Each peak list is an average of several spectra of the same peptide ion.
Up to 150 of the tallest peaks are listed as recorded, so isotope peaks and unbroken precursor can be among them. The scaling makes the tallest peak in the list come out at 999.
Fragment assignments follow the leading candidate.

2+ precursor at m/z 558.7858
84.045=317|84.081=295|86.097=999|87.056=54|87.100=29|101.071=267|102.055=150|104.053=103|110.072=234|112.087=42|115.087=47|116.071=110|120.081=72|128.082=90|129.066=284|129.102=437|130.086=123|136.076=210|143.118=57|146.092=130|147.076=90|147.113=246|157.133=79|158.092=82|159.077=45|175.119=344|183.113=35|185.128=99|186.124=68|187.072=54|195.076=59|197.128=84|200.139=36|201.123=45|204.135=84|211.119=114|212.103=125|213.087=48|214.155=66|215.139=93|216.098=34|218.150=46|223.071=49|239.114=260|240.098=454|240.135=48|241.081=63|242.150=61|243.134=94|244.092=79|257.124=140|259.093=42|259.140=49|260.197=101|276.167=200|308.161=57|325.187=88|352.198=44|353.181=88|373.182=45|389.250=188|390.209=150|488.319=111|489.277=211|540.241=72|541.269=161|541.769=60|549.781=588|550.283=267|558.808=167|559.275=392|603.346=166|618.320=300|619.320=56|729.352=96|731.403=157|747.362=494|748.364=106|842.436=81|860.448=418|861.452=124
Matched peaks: {"175.12": "y1 +R", "276.17": "y2 +T", "390.21": "y3 +N", "489.28": "y4 +V", "618.32": "y5 +E", "747.36": "y6 +E", "860.45": "y7 +I", "257.12": "b2 +QQ", "158.09": "y1-NH3", "259.14": "y2-NH3", "373.18": "y3-NH3", "729.35": "y6-H2O", "842.44": "y7-H2O", "239.11": "b2-H2O", "240.10": "b2-NH3", "352.20": "b3-H2O", "353.18": "b3-NH3", "101.07": "a1", "549.78": "precursor-H2O^2", "214.16": "int QI-CO", "215.14": "int IE-CO", "216.10": "int NT", "241.08": "int EE-H2O", "242.15": "int QI", "243.13": "int IE", "259.09": "int EE", "84.05": "E-H2O immonium", "86.10": "L/I immonium", "87.06": "N immonium", "102.06": "E immonium", "112.09": "R-NH3 immonium", "87.10": "L/I immonium M+1", "550.28": "precursor-H2O^2 M+1", "619.32": "y5 M+1", "748.36": "y6 M+1", "861.45": "y7 M+1"}
Candidates: {"QQIEEVNTR": "99%"}
Chemical formula: C45H77N15O18; Backbone bonds with an ion: 7 of 8; Order taken from the database: none

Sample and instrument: Source organism: Escherichia coli. Precursors were fragmented using HCD.